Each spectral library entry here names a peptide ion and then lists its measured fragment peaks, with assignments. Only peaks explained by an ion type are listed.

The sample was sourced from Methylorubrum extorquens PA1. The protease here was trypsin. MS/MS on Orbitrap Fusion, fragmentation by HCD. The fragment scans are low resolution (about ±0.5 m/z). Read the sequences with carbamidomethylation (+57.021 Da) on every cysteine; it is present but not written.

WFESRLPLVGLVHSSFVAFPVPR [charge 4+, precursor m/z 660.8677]
<peaks>
- 120.1:370 (imm(F))
- 159.0:102 (imm(W))
- 234.6:225 (y4²⁺)
- 255.1:86 (y2-NH3)
- 272.2:173 (y2)
- 306.2:60 (a2)
- 463.4:40 (b3)
- 468.2:999 (y4)
- 469.3:199 (y4 13C)
- 615.3:135 (y5)
- 622.4:105 (y11²⁺)
- 650.0:39 (b11²⁺)
- 686.5:233 (y6)
- 687.5:96 (y6 13C)
- 768.4:128 (b13²⁺ or y7-NH3)
- 769.7:157 (y21³⁺)
- 802.7:93 (b14-H2O²⁺)
- 806.9:208 (y15²⁺)
- 811.7:120 (b14²⁺)
- 819.3:116 (b6)
- 846.1:192 (b15-H2O²⁺)
- 928.7:81 (b16²⁺)
- 1013.6:68 (b18²⁺)
- 1019.6:61 (y9)
- 1106.7:102 (y10)
</peaks>
Confidence in the match: firm

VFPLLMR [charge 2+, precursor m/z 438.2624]
<peaks>
- 120.2:598 (imm(F))
- 158.1:29 (y1-NH3)
- 175.1:144 (y1)
- 219.1:552 (a2)
- 247.1:91 (b2)
- 289.2:38 (y2-NH3)
- 306.2:70 (y2)
- 315.2:465 (y5²⁺)
- 402.2:47 (y3-NH3)
- 403.2:11 (y3-NH3 13C)
- 419.3:449 (y3)
- 420.2:80 (y3 13C)
- 532.3:342 (y4)
- 533.3:103 (y4 13C)
- 612.4:56 (y5-NH3)
- 629.4:999 (y5)
- 630.4:252 (y5 13C)
</peaks>
Confidence in the match: firm